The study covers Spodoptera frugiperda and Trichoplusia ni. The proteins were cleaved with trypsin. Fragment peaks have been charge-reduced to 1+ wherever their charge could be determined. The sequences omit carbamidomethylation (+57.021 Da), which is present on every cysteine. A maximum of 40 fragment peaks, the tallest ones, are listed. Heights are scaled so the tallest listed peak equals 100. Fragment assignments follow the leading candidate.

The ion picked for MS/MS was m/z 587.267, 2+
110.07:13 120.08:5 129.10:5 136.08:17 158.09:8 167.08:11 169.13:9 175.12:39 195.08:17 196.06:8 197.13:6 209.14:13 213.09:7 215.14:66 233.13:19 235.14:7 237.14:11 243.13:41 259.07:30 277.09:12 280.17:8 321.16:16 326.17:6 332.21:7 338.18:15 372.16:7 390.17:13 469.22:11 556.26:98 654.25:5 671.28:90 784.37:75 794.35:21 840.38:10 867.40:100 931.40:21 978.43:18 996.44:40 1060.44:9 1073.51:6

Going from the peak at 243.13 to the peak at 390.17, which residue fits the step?
The distance between the peaks is 147.04, which fits the residue mass of methionine (M) with oxidation, 147.04.

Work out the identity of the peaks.
175.12 y1 +R
338.18 y2 +Y
469.22 y3 +M
556.26 y4 +S
671.28 y5 +D
784.37 y6 +I
931.40 y7 +M[+15.9949]
1060.44 y8 +E
243.13 b2 +IE
390.17 b3 +M[+15.9949]
158.09 y1-NH3
321.16 y2-NH3
654.25 y5-NH3
867.40 y7-CH4SO
996.44 y8-CH4SO
326.17 b3-CH4SO
372.16 b3-H2O
215.14 a2
259.07 int. EM[+15.9949]-H2O
277.09 int. EM[+15.9949]
136.08 Imm-Y

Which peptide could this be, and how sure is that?
IEM[+15.9949]IDSMYR
Probability: 99%